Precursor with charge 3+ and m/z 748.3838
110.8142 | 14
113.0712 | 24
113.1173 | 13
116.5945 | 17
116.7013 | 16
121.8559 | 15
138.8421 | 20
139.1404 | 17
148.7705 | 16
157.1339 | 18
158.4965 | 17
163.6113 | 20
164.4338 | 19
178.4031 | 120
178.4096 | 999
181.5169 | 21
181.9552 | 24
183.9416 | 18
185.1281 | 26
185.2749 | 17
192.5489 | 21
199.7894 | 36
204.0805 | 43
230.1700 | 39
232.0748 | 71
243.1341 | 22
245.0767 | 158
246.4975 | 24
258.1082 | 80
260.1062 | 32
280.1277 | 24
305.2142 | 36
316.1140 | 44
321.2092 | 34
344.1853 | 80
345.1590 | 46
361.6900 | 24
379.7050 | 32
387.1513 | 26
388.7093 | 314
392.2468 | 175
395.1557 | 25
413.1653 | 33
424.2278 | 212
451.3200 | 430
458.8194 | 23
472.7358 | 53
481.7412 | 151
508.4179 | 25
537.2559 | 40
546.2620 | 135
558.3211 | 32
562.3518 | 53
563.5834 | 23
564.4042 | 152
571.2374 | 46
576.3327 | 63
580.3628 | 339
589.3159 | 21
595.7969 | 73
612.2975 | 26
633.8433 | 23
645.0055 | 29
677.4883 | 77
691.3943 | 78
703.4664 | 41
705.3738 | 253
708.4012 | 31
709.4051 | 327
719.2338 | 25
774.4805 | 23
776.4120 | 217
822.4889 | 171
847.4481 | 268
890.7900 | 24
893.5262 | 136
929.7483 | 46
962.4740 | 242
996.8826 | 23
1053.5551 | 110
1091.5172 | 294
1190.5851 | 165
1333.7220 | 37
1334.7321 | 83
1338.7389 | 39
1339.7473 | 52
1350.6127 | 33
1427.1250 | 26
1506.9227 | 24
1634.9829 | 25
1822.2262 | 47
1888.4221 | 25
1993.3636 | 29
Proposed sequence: (+304.21)-SPSEAADEVC(+57.02)ALEEK(+304.21) [almost certain, 99%]
PTMs: a TMTpro tag on the N-terminus, carbamidomethylation on C10 and a TMTpro tag on K15 | Molecular formula: C82[13C]14H157N19[15N]4O35S | Theoretical neutral mass: 2242.1284 Da | Error: +0.5 ppm | Explained intensity: 52% | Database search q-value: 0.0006 | Protein: Ran-binding protein 3 (RANBP3, Q9H6Z4) | Position in protein: 219-233 | Organism: Homo sapiens | Neutral mass: 2242.130 Da
Peak assignments: 157.1339 = internal AL-CO; 185.1281 = internal AL; 204.0805 = internal C(+57.02)A-CO; 232.0748 = internal C(+57.02)A; 243.1341 = internal LE; 245.0767 = internal DE; 258.1082 = internal AAD; 260.1062 = internal VC(+57.02); 305.2142 = cleaved tag; 316.1140 = internal ADE; 345.1590 = internal C(+57.02)AL; 387.1513 = internal EAAD; 392.2468 = b(1); 451.3200 = y(1); 558.3211 = b(3)-H2O; 562.3518 = y(2)-H2O; 571.2374 = internal PSEAAD; 576.3327 = b(3); 580.3628 = y(2); 691.3943 = y(3)-H2O; 705.3738 = b(4); 709.4051 = y(3); 776.4120 = b(5); 822.4889 = y(4); 847.4481 = b(6); 893.5262 = y(5); 962.4740 = b(7); 1053.5551 = y(6); 1091.5172 = b(8); 1190.5851 = b(9); 1350.6127 = b(10)

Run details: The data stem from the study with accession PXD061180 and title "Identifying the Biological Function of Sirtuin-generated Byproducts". The sample originates from Homo sapiens. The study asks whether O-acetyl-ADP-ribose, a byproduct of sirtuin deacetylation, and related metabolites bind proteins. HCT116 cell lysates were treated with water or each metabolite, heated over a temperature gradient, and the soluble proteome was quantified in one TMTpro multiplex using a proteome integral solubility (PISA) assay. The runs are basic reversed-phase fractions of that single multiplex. Sample details: strain: HCT116; material: cell lysate; extract: soluble fraction after 48-58 °C heat gradient; multiplexed treatments: water control, O-acetyl-ADP-ribose, ADP-ribose, nicotinamide, NAD, AMP (1 mM each). The enzyme used for digestion was trypsin. Instrument used: Orbitrap Fusion Lumos. Fragmentation used: HCD.